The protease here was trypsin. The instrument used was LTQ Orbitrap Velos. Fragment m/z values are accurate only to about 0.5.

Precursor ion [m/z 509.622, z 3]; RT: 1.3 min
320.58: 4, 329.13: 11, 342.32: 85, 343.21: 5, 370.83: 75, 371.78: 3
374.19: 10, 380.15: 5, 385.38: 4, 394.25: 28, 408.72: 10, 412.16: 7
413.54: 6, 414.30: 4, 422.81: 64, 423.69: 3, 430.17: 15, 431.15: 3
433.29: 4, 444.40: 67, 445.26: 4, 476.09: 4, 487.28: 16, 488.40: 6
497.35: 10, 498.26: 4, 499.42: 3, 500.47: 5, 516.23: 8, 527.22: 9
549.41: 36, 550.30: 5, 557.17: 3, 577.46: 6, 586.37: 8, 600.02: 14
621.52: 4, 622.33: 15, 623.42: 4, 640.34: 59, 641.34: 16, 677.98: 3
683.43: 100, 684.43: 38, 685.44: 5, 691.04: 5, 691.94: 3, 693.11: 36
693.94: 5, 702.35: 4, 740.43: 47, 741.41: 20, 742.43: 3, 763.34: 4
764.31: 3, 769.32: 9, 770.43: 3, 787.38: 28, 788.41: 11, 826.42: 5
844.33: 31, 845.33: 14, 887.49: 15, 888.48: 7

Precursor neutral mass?
1525.844 Da [(m/z − 1.00728) × 3].

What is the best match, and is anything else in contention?
AAGETPLFGPVLNIK [near certain]

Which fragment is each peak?
329.13 -> b4; 342.32 -> y6²⁺; 370.83 -> y7²⁺; 374.19 -> y3; 394.25 -> b8²⁺; 412.16 -> b5-H2O; 422.81 -> b9²⁺; 430.17 -> b5; 431.15 -> b5 iso1; 444.40 -> y8²⁺; 487.28 -> y4; 488.40 -> y4 iso1; 527.22 -> b6; 549.41 -> y10²⁺; 586.37 -> y5; 600.02 -> y11²⁺; 622.33 -> b7-H2O; 623.42 -> b7-H2O iso1; 640.34 -> b7; 641.34 -> b7 iso1; 683.43 -> y6; 684.43 -> y6 iso1; 693.11 -> y13²⁺; 740.43 -> y7; 741.41 -> y7 iso1; 769.32 -> b8-H2O; 770.43 -> b8-H2O iso1; 787.38 -> b8; 788.41 -> b8 iso1; 826.42 -> b9-H2O; 844.33 -> b9; 845.33 -> b9 iso1; 887.49 -> y8; 888.48 -> y8 iso1